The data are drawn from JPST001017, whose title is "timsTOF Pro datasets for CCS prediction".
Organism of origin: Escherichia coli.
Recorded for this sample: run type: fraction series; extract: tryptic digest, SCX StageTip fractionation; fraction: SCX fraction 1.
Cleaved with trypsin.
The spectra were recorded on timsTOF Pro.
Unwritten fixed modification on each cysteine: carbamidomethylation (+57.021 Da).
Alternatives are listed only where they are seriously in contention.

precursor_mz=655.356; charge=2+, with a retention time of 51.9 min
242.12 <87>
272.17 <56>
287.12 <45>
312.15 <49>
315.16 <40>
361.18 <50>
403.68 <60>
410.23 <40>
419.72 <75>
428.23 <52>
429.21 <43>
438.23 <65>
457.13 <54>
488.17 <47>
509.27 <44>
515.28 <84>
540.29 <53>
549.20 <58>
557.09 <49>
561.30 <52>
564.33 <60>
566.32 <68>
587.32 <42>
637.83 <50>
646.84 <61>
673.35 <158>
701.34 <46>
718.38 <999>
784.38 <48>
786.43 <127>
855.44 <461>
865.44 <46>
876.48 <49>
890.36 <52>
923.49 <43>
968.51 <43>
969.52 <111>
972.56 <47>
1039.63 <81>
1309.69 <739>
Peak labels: 361.18 -> y3+ +ADR, 718.38 -> y6+ +PIF, 855.44 -> y7+ +H, 428.23 -> y7++, 968.51 -> y8+ +I, 701.34 -> y6-NH3+, 419.72 -> y7-NH3++, 540.29 -> y9-NH3++, 438.23 -> b5-NH3+, 646.84 -> precursor-NH3++, 1309.69 -> precursor+
Plausible peptides:
1. GVGQIHPIFADR 90%
Mods: none; Elemental formula: C59H92N18O16; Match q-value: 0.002; Protein: 4-aminobutyrate aminotransferase GabT (gabT, P22256); Residues: 18-29; Organism: Escherichia coli; Stretches of unproven order: G1-Q4, P7-F9, A10-R12